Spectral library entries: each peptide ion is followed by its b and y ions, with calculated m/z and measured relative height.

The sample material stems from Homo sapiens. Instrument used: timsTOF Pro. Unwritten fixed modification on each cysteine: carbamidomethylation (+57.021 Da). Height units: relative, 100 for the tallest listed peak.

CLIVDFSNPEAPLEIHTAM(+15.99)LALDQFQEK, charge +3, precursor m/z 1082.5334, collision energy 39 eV
274.122=100 (b2)
276.155=20 (y2)
387.206=39 (b3)
404.214=31 (y3)
486.274=91 (b4)
551.282=56 (y4)
601.301=45 (b5)
679.341=47 (y5)
748.370=48 (b6)
794.368=61 (y6)
835.402=42 (b7)
895.443=49 (y15++)
949.445=23 (b8)
1000.512=53 (y17++)
1036.030=68 (y18++)
1046.498=36 (b9)
1091.573=30 (y9)
1100.551=38 (y19++)
1149.078=10 (y20++)
1175.540=10 (b10)
1206.099=9 (y21++)
1246.577=41 (b11)
1249.615=22 (y22++)
1323.149=10 (y23++)
1348.159=50 (b24++)
1380.663=22 (y24++)
1430.197=45 (y25++)
1486.739=76 (y26++)

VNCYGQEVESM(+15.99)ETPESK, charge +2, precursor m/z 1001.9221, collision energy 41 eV
234.145=15 (y2)
374.149=13 (b3)
460.240=100 (y4)
537.213=26 (b4)
561.288=13 (y5)
594.234=11 (b5)
690.330=17 (y6)
722.293=9 (b6)
837.366=3 (y7)
851.335=12 (b7)
924.398=19 (y8)
950.404=12 (b8)
1053.440=3 (y9)
1079.446=9 (b9)
1152.509=12 (y10)
1281.552=7 (y11)
1409.610=4 (y12)
1466.632=3 (y13)
1543.604=3 (b13)
1629.695=14 (y14)

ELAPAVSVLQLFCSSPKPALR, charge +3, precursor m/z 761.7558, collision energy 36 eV
243.134=46 (b2)
314.171=75 (b3)
341.224=77 (y6++)
428.256=41 (y8++)
456.293=43 (y4)
482.261=32 (b5)
581.805=68 (y10++)
638.348=77 (y11++)
681.441=51 (y6)
702.377=58 (y12++)
758.919=95 (y13++)
767.430=59 (b8)
768.473=48 (y7)
851.969=100 (y15++)
855.505=11 (y8)
901.503=55 (y16++)
937.022=58 (y17++)
985.548=65 (y18++)
1015.535=44 (y9)
1162.604=23 (y10)
1403.746=33 (y12)

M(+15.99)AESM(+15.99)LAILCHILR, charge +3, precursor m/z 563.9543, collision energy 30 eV
219.080=47 (b2)
269.677=27 (y4++)
288.203=22 (y2)
348.122=25 (b3)
401.287=25 (y3)
406.234=75 (y6++)
435.154=17 (b4)
498.295=49 (y8++)
538.346=100 (y4)
554.837=44 (y9++)
582.190=35 (b5)
628.354=40 (y10++)
671.870=28 (y11++)
695.274=17 (b6)
698.377=67 (y5)
766.311=18 (b7)
811.461=37 (y6)
879.395=26 (b8)
924.545=41 (y7)
995.582=15 (y8)
1108.666=26 (y9)

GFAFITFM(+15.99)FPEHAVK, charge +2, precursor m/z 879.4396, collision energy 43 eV
205.097=24 (b2)
246.181=21 (y2)
276.134=58 (b3)
317.218=41 (y3)
423.203=37 (b4)
454.277=19 (y4)
536.287=28 (b5)
583.320=12 (y5)
637.334=21 (b6)
680.373=100 (y6)
784.403=23 (b7)
827.441=33 (y7)
931.438=25 (b8)
974.476=30 (y8)
1078.507=14 (b9)
1121.545=17 (y9)
1222.593=39 (y10)
1335.677=24 (y11)
1482.745=5 (y12)

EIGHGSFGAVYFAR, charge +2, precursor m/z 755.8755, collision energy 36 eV
243.134=73 (b2)
393.224=100 (y3)
437.214=70 (b4)
494.236=76 (b5)
556.288=59 (y4)
581.268=75 (b6)
655.356=37 (y5)
726.393=13 (y6)
728.336=99 (b7)
783.415=58 (y7)
856.395=61 (b9)
930.483=30 (y8)
1017.515=25 (y9)
1074.537=48 (y10)
1211.596=14 (y11)
1268.617=53 (y12)